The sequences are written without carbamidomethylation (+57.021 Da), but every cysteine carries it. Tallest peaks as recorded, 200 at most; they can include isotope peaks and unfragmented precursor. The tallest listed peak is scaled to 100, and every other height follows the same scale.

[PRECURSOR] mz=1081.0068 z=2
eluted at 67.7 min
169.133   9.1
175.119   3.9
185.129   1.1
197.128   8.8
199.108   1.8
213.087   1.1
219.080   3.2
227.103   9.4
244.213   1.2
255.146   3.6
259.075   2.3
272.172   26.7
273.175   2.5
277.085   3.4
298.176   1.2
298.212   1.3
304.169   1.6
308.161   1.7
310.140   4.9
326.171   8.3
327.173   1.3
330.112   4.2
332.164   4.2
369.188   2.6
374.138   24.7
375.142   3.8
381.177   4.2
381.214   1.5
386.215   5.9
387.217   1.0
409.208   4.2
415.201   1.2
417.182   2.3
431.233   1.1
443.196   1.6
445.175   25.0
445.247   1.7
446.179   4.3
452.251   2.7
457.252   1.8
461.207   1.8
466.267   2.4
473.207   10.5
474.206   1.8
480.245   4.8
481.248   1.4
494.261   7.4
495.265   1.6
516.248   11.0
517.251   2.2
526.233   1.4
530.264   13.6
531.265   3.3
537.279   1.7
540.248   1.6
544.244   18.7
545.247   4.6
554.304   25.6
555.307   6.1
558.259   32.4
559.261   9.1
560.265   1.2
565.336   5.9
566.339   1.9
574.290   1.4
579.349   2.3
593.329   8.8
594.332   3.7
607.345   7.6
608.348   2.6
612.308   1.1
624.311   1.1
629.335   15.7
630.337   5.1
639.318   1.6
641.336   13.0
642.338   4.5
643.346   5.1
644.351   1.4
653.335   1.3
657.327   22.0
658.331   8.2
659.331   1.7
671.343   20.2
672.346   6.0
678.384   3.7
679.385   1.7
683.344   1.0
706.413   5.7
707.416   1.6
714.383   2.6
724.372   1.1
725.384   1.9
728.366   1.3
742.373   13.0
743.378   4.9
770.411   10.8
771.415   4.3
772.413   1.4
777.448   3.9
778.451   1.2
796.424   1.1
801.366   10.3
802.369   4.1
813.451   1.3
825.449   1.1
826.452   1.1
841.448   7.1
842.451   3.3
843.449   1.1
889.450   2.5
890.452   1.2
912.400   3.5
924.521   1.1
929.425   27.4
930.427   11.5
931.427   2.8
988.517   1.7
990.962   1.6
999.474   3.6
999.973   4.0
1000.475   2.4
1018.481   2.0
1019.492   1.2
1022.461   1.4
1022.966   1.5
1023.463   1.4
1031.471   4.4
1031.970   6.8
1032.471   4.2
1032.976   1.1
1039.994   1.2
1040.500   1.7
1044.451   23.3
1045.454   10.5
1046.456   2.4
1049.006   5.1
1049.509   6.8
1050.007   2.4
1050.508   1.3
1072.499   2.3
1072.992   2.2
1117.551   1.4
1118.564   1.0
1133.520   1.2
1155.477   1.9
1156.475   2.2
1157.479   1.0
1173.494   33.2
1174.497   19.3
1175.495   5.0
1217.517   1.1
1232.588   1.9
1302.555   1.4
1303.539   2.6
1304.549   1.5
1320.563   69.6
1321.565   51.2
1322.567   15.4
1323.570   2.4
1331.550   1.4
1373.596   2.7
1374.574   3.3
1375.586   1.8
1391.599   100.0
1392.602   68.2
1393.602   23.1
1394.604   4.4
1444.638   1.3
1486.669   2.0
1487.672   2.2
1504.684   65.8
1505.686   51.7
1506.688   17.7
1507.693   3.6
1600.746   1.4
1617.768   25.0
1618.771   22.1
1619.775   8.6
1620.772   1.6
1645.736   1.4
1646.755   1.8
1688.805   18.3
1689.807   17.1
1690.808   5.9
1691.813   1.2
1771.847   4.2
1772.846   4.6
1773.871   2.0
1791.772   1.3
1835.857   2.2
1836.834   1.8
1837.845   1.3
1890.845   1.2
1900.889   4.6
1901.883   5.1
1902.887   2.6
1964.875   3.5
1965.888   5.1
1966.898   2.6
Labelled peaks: {"175.12": "y1", "272.17": "y2", "386.22": "y3", "457.25": "y4", "554.30": "y5", "641.34": "y6", "801.37": "y7", "929.43": "y8", "1044.45": "y9", "1173.49": "y10", "1320.56": "y11", "1391.60": "y12", "1504.68": "y13", "1617.77": "y14", "1688.81": "y15", "1964.88": "y17", "1031.47": "y18²⁺", "197.13": "b2", "326.17": "b3", "473.21": "b4", "544.24": "b5", "657.33": "b6", "770.41": "b7", "841.45": "b8", "988.52": "b9", "1117.55": "b10", "1232.59": "b11", "255.15": "y2-NH3", "369.19": "y3-NH3", "537.28": "y5-NH3", "624.31": "y6-NH3", "912.40": "y8-NH3", "1155.48": "y10-H2O", "1156.48": "y10-NH3", "1302.56": "y11-H2O", "1303.54": "y11-NH3", "1373.60": "y12-H2O", "1374.57": "y12-NH3", "1486.67": "y13-H2O", "1600.75": "y14-NH3", "1771.85": "y16-CH4SO", "1900.89": "y17-CH4SO", "999.47": "y18-CH4SO²⁺", "1022.46": "y18-H2O²⁺", "308.16": "b3-H2O", "409.21": "b4-CH4SO", "480.25": "b5-CH4SO", "526.23": "b5-H2O", "593.33": "b6-CH4SO", "639.32": "b6-H2O", "706.41": "b7-CH4SO", "777.45": "b8-CH4SO", "924.52": "b9-CH4SO", "169.13": "a2", "298.18": "a3", "516.25": "a5", "629.34": "a6", "813.45": "a8", "1049.01": "precursor-CH4SO²⁺", "1072.50": "precursor-NH3²⁺", "185.13": "int. AL", "199.11": "int. PE-CO", "219.08": "int. M(ox)A", "227.10": "int. PE", "259.08": "int. EM(ox)-H2O", "277.09": "int. EM(ox)", "298.21": "int. ALL", "332.16": "int. M(ox)AL", "374.14": "int. PEM(ox)", "445.18": "int. PEM(ox)A", "445.25": "int. M(ox)ALL", "461.21": "int. EM(ox)AL", "558.26": "int. PEM(ox)AL", "671.34": "int. PEM(ox)ALL", "273.18": "y2 iso1", "327.17": "b3 iso1", "375.14": "int. PEM(ox) iso1", "387.22": "y3 iso1", "446.18": "int. PEM(ox)A iso1", "474.21": "b4 iso1", "481.25": "b5-CH4SO iso1", "517.25": "a5 iso1", "545.25": "b5 iso1", "555.31": "y5 iso1", "559.26": "int. PEM(ox)AL iso1", "560.27": "int. PEM(ox)AL iso2", "594.33": "b6-CH4SO iso1", "630.34": "a6 iso1", "642.34": "y6 iso1", "658.33": "b6 iso1", "659.33": "b6 iso2", "672.35": "int. PEM(ox)ALL iso1", "707.42": "b7-CH4SO iso1", "771.42": "b7 iso1", "772.41": "b7 iso2", "778.45": "b8-CH4SO iso1", "802.37": "y7 iso1", "842.45": "b8 iso1", "843.45": "b8 iso2", "930.43": "y8 iso1", "931.43": "y8 iso2", "999.97": "y18-CH4SO²⁺ iso1", "1000.48": "y18-CH4SO²⁺ iso2", "1022.97": "y18-H2O²⁺ iso1", "1023.46": "y18-H2O²⁺ iso2", "1031.97": "y18²⁺ iso1", "1032.47": "y18²⁺ iso2", "1032.98": "y18²⁺ iso3", "1045.45": "y9 iso1", "1046.46": "y9 iso2", "1049.51": "precursor-CH4SO²⁺ iso1", "1050.01": "precursor-CH4SO²⁺ iso2", "1050.51": "precursor-CH4SO²⁺ iso3", "1072.99": "precursor-NH3²⁺ iso1", "1118.56": "b10 iso1", "1157.48": "y10-NH3 iso1", "1174.50": "y10 iso1", "1175.50": "y10 iso2", "1304.55": "y11-NH3 iso1", "1321.57": "y11 iso1", "1322.57": "y11 iso2", "1323.57": "y11 iso3", "1375.59": "y12-NH3 iso1", "1392.60": "y12 iso1", "1393.60": "y12 iso2", "1394.60": "y12 iso3", "1487.67": "y13-H2O iso1", "1505.69": "y13 iso1", "1506.69": "y13 iso2", "1507.69": "y13 iso3", "1618.77": "y14 iso1", "1619.78": "y14 iso2", "1620.77": "y14 iso3", "1689.81": "y15 iso1", "1690.81": "y15 iso2", "1691.81": "y15 iso3", "1772.85": "y16-CH4SO iso1", "1901.88": "y17-CH4SO iso1", "1902.89": "y17-CH4SO iso2", "1965.89": "y17 iso1", "1966.90": "y17 iso2"}
Assignment: VPEM(ox)ALLAFEDQCSPANPR
Confidence: very strong, 99%
Mods: oxidation on M4 | Error: +0.5 ppm | Share of listed intensity explained: 90% | Cleavages seen: 18 of 18 | Neutral mass: 2159.999 Da | Order not shown by the fragments: none

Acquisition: The sample analysed here came from Entamoeba histolytica HM-1:IMSS. The sample: strain: HM-1:IMSS; material: trophozoites; genotype: HA-EhRacM overexpression; treatment: DSP crosslinking; medium: BIS medium; extract: anti-HA co-immunoprecipitation eluate. The digestion used trypsin. The mass spectrometer used for acquisition was Orbitrap Fusion Lumos.